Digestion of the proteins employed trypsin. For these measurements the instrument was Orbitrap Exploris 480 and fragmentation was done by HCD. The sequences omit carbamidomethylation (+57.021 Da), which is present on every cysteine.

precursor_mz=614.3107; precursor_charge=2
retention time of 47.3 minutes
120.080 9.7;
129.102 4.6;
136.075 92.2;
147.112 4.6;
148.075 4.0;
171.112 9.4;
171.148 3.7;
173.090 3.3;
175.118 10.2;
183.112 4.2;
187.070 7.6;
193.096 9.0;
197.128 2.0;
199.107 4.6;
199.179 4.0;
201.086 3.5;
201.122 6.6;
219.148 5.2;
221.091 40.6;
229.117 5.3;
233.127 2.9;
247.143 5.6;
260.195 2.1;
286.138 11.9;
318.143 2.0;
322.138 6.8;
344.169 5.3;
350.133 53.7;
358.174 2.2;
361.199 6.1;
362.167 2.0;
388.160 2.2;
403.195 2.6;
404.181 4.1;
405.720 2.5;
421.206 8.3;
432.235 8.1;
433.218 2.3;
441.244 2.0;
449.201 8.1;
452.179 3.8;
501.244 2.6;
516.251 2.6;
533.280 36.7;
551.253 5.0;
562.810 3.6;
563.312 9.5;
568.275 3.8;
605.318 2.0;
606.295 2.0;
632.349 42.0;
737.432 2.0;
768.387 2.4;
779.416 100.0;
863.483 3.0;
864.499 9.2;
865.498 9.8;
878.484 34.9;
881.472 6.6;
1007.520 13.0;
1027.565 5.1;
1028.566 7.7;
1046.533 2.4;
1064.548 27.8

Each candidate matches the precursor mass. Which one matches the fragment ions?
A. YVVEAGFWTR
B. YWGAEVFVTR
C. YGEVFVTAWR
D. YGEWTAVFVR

C, peptide YGEVFVTAWR. Counting the matched b and y ions gives 2 for A, 3 for B, 12 for C and 6 for D.

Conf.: high
Explained peaks:
mz,ion
120.080,imm(F)
136.075,imm(Y)
173.090,internal TA
175.118,y1
183.112,internal VT-H2O
187.070,internal GE
193.096,a2
201.122,internal VT
219.148,internal VF-CO
221.091,b2
229.117,internal EV
247.143,internal VF
286.138,internal GEV
322.138,a3
344.169,y2-NH3
350.133,b3
361.199,y2
421.206,a4
432.235,y3
449.201,b4
516.251,y4-NH3
533.280,y4
632.349,y5
779.416,y6
878.484,y7
1007.520,y8
1046.533,y9-H2O
1064.548,y9